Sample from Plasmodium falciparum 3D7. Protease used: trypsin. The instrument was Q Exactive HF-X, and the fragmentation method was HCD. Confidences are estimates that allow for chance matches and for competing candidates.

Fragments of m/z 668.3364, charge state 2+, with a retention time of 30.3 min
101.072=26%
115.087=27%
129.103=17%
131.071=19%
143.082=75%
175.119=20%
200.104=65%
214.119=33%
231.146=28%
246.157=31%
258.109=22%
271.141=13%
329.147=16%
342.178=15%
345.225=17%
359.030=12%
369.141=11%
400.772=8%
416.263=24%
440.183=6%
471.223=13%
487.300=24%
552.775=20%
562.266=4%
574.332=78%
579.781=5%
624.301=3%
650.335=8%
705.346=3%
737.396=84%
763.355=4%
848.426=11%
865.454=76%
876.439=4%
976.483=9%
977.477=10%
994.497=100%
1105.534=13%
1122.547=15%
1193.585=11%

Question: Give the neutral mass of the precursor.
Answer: 1334.658 Da, where the mass equals 2 times (m/z − 1.00728).

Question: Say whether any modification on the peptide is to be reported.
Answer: None.

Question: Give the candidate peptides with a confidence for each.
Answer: AAAQEQYSAAVAR
Match confidence: 0.99
Next best: n/a

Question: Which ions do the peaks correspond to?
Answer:
* 175.119 = y1
* 246.157 = y2
* 345.225 = y3
* 416.263 = y4
* 487.300 = y5
* 574.332 = y6
* 737.396 = y7
* 865.454 = y8
* 994.497 = y9
* 1122.547 = y10
* 1193.585 = y11
* 143.082 = b2
* 214.119 = b3
* 342.178 = b4
* 471.223 = b5
* 848.426 = y8-NH3
* 976.483 = y9-H2O
* 977.477 = y9-NH3
* 1105.534 = y10-NH3
* 552.775 = y10-H2O++
* 624.301 = y12-NH3++
* 115.087 = a2
* 200.104 = int. AQ
* 258.109 = int. QE
* 271.141 = int. AAQ
* 329.147 = int. AQE
* 101.072 = Imm-Q

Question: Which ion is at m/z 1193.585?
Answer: The signal at m/z 1193.585 corresponds to y11, namely the last 11 residues (AQEQYSAAVAR), charge 1+.